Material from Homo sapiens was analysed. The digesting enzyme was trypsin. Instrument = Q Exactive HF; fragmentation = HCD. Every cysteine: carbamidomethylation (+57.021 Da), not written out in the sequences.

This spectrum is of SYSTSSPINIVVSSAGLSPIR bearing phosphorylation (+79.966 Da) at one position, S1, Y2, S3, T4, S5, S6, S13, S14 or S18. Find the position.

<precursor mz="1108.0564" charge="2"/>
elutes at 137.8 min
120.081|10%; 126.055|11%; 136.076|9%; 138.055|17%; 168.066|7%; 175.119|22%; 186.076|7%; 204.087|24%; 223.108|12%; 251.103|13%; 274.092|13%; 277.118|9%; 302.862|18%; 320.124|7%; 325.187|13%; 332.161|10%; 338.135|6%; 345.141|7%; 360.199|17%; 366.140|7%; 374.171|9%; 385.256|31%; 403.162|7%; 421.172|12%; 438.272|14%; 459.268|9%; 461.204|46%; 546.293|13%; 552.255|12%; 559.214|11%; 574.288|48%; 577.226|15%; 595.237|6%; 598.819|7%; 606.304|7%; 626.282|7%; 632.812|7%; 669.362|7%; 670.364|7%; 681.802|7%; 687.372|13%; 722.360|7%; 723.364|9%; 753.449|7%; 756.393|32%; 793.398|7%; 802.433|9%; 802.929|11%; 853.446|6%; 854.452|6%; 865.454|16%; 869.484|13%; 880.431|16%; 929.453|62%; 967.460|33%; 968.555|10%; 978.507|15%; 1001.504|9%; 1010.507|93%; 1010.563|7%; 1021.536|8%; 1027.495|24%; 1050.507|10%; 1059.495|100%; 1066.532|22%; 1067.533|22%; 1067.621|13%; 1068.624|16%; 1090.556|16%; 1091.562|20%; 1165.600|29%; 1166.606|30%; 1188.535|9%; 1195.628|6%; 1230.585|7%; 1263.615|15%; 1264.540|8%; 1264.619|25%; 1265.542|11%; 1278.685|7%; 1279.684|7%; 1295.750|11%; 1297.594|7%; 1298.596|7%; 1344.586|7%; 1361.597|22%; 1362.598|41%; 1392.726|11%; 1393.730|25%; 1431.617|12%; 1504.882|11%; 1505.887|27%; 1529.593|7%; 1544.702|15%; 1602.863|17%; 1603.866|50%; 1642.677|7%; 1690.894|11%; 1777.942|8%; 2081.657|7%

Ion evidence (y4 at 552.255, y6 at 722.360 and y7 at 793.398) fits S18, not S14. Localization to S18 is in line with y4 at 552.255, y6 at 722.360 and y8 at 880.431; localization to S13 is not. Localization to S18 is in line with y9 at 967.460, y10 at 1066.532 and y11 at 1165.600; localization to S6 is not. The location is S18: SYSTSSPINIVVSSAGLS(ph)PIR.

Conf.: 99%
Peak assignments:
136.076 imm. Y
175.119 y1
223.108 a2
251.103 b2
320.124 b3-H2O
325.187 internal PIN
338.135 b3
385.256 y3
421.172 b4-H2O
438.272 internal PINI
552.255 y4
595.237 b6-H2O
722.360 y6
793.398 y7
869.484 y9-H3PO4
880.431 y8
967.460 y9
968.555 y10-H3PO4
1050.507 b10
1066.532 y10
1067.533 y10 isotope
1067.621 y11-H3PO4
1068.624 y11-H3PO4 isotope
1165.600 y11
1166.606 y11 isotope
1278.685 y12
1279.684 y12 isotope
1392.726 y13
1504.882 y15-H3PO4
1602.863 y15